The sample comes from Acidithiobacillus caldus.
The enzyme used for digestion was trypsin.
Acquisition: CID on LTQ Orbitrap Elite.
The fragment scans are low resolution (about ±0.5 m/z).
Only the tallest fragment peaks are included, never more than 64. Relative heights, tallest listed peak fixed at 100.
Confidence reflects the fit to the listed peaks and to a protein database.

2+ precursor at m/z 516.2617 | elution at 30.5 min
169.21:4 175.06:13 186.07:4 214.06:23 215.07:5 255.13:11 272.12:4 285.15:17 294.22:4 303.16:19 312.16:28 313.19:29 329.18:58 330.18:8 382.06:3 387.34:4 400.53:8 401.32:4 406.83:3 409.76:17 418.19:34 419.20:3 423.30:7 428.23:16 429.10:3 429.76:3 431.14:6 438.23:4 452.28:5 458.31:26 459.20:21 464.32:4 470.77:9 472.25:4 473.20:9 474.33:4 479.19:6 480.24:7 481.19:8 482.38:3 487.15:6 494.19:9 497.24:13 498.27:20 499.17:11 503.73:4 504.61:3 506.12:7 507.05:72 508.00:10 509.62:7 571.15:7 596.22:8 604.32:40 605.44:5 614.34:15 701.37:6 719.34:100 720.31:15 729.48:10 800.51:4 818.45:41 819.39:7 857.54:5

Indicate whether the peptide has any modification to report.
None.

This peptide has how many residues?
11 residues.

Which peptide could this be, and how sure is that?
GGVVDSVDGAR (0.99)

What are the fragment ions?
{"y1": 175.06, "y3": 303.16, "y4": 418.19, "y6": 604.32, "y7": 719.34, "y8": 818.45, "y8++": 409.76, "b3": 214.06, "b4": 313.19, "b5": 428.23, "b7": 614.34, "b8": 729.48, "b10": 857.54, "b6-H2O": 497.24, "b7-H2O": 596.22, "a3": 186.07, "a4 or y3-H2O": 285.15, "prec-H2O++": 507.05, "y4 iso1": 419.20, "b5 iso1": 429.10, "y6 iso1": 605.44, "y7 iso1": 720.31, "y8 iso1": 819.39}

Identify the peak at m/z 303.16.
It is y3 at m/z 303.16: the last 3 residues (GAR), charge 1+.